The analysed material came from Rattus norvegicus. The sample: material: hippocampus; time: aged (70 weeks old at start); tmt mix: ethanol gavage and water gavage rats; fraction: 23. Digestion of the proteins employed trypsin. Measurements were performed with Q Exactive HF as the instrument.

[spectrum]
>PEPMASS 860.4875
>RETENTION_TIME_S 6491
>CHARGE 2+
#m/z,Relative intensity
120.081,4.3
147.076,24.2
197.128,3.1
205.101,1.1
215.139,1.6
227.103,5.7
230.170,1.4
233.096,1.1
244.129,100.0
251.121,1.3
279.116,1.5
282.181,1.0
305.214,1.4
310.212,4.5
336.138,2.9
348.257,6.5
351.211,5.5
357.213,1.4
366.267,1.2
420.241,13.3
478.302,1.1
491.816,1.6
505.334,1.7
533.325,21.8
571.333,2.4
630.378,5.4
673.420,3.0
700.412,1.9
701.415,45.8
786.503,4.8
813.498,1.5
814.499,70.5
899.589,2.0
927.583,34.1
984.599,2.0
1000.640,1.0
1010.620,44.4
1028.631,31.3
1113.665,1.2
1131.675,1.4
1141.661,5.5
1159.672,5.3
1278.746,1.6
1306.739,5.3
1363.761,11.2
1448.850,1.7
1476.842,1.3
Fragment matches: y1 147.08; y2 244.13; y3 357.21; b1 420.24; b2 533.33; b3 630.38; b4 701.42; b5 814.50; b6 927.58; b7 1028.63; b8 1159.67; b9 1306.74; b10 1363.76; b11 1476.84; y2-NH3 227.10; b7-H2O 1010.62; b8-H2O 1141.66; a2 505.33; a4 673.42; a5 786.50; a6 899.59; a7 1000.64; a8 1131.68; a9 1278.75; a11 1448.85; internal-LT-H2O 197.13; internal-TM-CO 205.10; internal-LT 215.14; internal-TM 233.10; internal-MF-CO 251.12; internal-MF 279.12; internal-LPA 282.18; internal-MFG 336.14; imm F 120.08; whole tag 305.21
Leading candidate: (+304.21)-DLPALLTMFGLPQ (99%)
Modifications: a TMTpro tag on the N-terminus | Monoisotopic mass: 1718.9602 Da | Error: +0.2 ppm | Share of listed intensity explained: 94% | Backbone bonds with an ion: 12 of 12 | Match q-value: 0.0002 | Neutral mass: 1718.960 Da